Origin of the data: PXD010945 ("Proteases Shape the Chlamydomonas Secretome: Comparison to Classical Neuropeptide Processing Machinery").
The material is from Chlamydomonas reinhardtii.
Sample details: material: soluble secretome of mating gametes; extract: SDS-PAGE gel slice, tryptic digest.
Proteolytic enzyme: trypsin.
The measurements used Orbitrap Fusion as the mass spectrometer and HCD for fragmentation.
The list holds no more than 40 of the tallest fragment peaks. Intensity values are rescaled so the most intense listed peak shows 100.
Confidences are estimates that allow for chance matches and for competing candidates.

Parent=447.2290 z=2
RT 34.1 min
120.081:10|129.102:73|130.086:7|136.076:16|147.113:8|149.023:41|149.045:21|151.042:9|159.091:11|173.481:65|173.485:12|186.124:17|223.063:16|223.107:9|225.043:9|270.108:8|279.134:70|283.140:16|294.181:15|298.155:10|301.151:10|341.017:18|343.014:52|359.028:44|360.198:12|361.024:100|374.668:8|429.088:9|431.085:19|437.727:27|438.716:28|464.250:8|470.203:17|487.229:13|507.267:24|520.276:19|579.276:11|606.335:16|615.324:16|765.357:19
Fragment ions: y4 (360.198) | y5 (507.267) | y6 (606.335) | b3-H2O (270.108) | precursor-NH3++ (438.716) | imm F (120.081)
Peptide: ASEVFAGGR
P(correct): 0.90
Modified residues: none
Formula: C38H60N12O13
Calculated mass: 892.4403 Da
Precursor mass error: +3.5 ppm
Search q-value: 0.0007
Stretches of unproven order: A1-E3, A6-R9